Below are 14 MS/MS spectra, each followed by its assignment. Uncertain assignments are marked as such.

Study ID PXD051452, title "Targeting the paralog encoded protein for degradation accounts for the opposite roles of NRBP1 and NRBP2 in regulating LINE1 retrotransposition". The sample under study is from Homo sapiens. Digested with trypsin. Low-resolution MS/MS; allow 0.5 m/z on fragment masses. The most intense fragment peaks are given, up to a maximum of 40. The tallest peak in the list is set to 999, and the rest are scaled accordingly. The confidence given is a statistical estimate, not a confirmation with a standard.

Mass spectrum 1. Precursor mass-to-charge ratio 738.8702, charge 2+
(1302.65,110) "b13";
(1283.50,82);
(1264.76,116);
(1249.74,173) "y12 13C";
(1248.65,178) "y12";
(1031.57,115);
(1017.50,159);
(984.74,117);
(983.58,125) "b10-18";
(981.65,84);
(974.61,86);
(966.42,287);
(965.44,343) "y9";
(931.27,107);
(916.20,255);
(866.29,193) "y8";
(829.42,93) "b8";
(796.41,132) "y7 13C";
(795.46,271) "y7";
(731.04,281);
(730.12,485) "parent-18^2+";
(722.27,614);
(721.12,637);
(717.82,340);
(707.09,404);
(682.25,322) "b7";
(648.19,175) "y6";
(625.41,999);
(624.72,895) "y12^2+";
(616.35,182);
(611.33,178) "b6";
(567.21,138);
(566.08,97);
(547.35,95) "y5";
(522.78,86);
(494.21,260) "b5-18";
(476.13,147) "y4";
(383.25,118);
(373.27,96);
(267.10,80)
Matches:
- [Delta:H(2)C(2)]-TTPSVVAFTADGER (confidence 85%)
Calculated mass: 1475.7256 Da
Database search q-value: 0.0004
Protein: Stress-70 protein, mitochondrial (HSPA9, P38646)

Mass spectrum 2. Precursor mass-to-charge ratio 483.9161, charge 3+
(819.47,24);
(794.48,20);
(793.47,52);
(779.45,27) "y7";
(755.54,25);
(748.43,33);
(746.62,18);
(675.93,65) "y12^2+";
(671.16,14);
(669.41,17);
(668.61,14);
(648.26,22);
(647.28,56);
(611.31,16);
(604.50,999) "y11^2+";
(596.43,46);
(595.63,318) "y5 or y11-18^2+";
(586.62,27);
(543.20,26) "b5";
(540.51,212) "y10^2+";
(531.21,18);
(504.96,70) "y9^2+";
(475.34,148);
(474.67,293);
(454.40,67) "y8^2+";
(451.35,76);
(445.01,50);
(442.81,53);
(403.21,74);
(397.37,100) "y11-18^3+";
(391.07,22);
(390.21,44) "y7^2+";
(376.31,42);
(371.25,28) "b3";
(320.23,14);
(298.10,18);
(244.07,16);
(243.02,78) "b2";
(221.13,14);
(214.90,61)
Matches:
- VE[Methyl]QATKPSFESGR (confidence 90%)
Chemical formula: C62H100N18O22
Calculated mass: 1448.7260 Da
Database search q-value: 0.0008
Protein: RNA-binding motif protein, X chromosome (RBMX, P38159)

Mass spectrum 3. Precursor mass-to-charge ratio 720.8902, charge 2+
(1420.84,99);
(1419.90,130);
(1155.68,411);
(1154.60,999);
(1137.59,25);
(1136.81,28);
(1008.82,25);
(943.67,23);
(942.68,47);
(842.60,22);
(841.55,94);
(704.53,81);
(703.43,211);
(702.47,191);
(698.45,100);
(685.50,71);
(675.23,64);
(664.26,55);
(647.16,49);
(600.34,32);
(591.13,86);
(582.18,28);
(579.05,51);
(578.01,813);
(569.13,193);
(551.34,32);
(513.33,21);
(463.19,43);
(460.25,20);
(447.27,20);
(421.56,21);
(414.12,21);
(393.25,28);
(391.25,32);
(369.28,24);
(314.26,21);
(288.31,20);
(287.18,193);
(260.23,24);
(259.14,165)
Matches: unassigned

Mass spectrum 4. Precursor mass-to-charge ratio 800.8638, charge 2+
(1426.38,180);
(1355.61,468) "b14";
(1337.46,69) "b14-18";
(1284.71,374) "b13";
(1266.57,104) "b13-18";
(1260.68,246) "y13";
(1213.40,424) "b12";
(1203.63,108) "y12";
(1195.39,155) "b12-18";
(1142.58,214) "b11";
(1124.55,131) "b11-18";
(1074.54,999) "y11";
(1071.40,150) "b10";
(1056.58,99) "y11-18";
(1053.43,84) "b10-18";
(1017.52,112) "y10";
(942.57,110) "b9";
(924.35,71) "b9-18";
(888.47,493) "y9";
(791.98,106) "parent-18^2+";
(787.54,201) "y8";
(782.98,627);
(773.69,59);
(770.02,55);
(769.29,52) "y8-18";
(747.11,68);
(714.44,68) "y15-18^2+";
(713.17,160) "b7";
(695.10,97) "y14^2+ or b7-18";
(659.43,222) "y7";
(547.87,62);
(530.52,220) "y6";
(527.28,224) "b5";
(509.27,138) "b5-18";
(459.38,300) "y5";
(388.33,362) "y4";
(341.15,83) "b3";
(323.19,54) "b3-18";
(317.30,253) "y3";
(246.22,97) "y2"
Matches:
- [Delta:H(2)C(2)]-EGQGEGETQEAAAAAR (confidence 90%)
Calculated mass: 1599.7125 Da
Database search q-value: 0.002
Protein: Epiplakin (EPPK1, P58107)

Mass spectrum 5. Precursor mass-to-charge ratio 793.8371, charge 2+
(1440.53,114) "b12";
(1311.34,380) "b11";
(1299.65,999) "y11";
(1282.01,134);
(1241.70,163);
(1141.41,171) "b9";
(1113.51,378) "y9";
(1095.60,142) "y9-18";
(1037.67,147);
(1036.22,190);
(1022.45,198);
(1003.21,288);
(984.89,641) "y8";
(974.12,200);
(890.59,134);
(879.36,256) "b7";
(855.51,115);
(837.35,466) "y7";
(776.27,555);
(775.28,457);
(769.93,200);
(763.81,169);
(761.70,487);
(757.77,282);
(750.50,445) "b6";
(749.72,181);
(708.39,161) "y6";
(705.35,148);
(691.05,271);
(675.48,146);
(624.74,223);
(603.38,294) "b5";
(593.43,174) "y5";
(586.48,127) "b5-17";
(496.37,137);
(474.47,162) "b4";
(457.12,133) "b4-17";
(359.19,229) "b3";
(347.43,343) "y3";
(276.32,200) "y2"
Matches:
- [Delta:H(2)C(2)]-FNADEFEDM[Oxidation]VAEK (confidence 90%)
Calculated mass: 1585.6606 Da
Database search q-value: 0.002
Protein: Large ribosomal subunit protein uL16 (RPL10, P27635)

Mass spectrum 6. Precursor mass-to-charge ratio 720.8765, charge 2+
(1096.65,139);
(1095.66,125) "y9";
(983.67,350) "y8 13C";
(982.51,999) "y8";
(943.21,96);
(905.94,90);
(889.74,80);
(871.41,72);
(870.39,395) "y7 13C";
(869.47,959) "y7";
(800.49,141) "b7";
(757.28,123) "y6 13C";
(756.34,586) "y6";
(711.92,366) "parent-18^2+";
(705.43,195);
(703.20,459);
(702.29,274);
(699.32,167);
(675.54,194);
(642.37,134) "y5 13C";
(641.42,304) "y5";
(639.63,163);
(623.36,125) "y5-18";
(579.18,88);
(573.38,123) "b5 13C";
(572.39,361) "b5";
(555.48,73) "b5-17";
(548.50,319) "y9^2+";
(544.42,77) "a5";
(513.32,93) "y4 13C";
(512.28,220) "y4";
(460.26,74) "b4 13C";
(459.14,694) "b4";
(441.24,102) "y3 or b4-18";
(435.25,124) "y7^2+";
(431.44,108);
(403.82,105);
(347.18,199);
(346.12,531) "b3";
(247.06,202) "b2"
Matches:
- [Delta:H(2)C(2)]-YGVIILDEAHER (confidence 80%)

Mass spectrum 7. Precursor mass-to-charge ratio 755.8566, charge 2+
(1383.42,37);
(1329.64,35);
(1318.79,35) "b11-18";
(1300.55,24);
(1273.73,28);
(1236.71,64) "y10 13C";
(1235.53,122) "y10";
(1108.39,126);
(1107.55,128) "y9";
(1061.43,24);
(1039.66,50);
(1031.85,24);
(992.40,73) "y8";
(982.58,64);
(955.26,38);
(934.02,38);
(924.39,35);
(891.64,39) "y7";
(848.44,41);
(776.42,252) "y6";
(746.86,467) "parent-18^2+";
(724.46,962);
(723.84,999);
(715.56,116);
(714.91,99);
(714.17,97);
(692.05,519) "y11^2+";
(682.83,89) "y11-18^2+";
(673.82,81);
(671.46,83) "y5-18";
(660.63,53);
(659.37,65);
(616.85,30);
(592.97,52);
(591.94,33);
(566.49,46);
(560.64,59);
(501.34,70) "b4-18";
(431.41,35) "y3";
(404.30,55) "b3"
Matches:
- KM[Oxidation]KDTDSEEE[Methyl]IR (confidence 70%)
- KM[Oxidation]KDTDSEE[Methyl]EIR (confidence 15%)
Protein: Calmodulin-1 (CALM1, P0DP23)

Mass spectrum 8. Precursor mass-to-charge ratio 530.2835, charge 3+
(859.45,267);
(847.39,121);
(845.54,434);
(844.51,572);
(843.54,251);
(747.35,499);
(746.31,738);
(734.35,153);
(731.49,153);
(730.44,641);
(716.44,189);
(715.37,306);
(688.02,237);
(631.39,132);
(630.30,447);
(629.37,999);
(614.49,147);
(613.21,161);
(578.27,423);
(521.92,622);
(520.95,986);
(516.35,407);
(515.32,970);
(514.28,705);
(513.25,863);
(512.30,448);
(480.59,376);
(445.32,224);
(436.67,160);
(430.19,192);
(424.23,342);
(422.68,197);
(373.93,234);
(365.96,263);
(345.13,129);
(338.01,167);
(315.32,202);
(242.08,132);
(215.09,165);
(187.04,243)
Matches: unidentified

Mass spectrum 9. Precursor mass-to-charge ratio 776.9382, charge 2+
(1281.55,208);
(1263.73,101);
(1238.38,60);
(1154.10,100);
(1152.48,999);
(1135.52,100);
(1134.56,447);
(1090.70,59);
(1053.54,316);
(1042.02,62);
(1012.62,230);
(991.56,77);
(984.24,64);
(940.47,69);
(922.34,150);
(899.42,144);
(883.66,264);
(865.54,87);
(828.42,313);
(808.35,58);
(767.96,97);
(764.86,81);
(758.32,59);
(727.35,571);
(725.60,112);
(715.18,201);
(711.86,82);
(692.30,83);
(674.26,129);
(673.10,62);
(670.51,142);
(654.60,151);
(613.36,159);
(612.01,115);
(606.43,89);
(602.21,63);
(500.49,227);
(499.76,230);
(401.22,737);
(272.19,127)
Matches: unidentified

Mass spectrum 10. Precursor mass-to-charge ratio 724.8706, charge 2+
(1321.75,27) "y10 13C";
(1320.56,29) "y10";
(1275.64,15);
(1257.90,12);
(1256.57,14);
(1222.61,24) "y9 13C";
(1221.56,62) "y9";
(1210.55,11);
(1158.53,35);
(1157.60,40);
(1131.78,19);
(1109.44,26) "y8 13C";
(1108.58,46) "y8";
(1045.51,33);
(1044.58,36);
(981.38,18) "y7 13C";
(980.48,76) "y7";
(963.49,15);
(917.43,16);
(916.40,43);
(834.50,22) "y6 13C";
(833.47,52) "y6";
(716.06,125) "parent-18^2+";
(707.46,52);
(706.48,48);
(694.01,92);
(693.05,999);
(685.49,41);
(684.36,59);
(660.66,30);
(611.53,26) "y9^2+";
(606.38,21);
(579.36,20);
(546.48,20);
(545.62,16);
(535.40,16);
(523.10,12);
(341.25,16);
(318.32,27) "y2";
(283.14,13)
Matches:
- KVIQM[Oxidation]QC[Carbamidomethyl]NLE[Methyl]R (confidence 90%)
Chemical formula: C59H105N19O19S2
Calculated mass: 1447.7276 Da
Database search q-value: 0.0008
Protein: Nuclear receptor-binding protein 2 (NRBP2, Q9NSY0)

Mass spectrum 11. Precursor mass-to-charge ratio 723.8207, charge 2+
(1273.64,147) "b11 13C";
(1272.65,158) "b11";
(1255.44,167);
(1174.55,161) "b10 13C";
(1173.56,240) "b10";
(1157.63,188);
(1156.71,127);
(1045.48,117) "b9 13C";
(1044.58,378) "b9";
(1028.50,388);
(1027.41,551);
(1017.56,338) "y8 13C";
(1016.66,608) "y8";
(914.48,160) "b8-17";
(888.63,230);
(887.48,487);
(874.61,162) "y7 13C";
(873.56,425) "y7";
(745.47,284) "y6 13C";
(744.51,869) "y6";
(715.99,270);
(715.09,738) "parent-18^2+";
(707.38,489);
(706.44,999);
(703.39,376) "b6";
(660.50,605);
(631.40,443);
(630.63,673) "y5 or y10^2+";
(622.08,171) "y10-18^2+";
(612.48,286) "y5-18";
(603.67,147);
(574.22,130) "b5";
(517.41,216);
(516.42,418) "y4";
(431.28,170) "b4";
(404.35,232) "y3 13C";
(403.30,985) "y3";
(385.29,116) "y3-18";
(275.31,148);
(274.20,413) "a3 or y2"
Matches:
- GEDEE[Methyl]ENNLEVR (confidence 75%)
- GEDEEE[Methyl]NNLEVR (confidence 10%)
Protein: Dolichyl-diphosphooligosaccharide--protein glycosyltransferase subunit 1 (RPN1, P04843)

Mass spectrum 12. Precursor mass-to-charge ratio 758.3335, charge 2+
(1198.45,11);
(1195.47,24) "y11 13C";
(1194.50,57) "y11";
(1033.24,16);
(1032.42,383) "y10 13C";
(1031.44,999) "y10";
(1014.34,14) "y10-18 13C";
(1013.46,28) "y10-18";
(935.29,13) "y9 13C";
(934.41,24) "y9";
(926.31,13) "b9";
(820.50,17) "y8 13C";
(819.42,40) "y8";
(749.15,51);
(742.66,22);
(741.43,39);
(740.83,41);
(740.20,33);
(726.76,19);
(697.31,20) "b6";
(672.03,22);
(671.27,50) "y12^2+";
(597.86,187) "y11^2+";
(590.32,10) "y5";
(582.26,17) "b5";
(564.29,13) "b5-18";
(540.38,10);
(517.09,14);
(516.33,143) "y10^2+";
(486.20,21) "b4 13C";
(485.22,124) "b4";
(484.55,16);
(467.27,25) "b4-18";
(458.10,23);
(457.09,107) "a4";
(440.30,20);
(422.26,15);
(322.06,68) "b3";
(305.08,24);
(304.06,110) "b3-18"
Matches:
- SSFYPDGGDQE[Methyl]TAK (confidence 35%)

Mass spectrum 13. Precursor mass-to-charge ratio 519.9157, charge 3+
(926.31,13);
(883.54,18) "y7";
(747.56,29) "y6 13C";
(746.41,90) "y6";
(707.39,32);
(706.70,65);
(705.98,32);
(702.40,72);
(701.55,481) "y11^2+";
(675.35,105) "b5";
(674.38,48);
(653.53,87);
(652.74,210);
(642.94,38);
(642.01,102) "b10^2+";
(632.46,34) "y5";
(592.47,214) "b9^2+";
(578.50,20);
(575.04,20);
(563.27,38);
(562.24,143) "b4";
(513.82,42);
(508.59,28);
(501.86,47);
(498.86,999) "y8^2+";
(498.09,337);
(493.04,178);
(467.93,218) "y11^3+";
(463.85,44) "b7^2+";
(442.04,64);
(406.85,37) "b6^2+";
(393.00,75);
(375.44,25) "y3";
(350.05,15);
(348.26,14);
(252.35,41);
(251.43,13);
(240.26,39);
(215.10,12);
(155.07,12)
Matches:
- RM[Oxidation]EELHNQEVQ[Deamidated]K (confidence 85%)
- RM[Oxidation]EELHNQ[Deamidated]EVQK (confidence 10%)
Chemical formula: C63H104N20O24S
Calculated mass: 1556.7253 Da
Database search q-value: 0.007
Protein: Non-POU domain-containing octamer-binding protein (NONO, Q15233)

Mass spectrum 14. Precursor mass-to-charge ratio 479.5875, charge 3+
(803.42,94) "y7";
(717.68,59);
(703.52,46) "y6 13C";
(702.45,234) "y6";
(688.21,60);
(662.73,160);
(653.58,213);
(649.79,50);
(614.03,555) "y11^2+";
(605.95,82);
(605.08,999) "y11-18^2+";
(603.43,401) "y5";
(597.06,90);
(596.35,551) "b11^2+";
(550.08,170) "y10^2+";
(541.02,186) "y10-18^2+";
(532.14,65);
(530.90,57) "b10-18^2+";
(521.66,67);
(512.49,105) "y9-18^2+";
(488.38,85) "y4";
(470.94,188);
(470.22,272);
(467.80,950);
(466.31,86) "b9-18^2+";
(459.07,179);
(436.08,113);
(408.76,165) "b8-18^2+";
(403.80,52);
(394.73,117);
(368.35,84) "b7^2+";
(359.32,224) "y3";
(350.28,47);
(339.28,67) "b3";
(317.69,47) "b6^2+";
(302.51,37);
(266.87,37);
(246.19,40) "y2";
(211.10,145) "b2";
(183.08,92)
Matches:
- [Delta:H(2)C(2)]-LAQGHTTVDELAR (confidence 75%)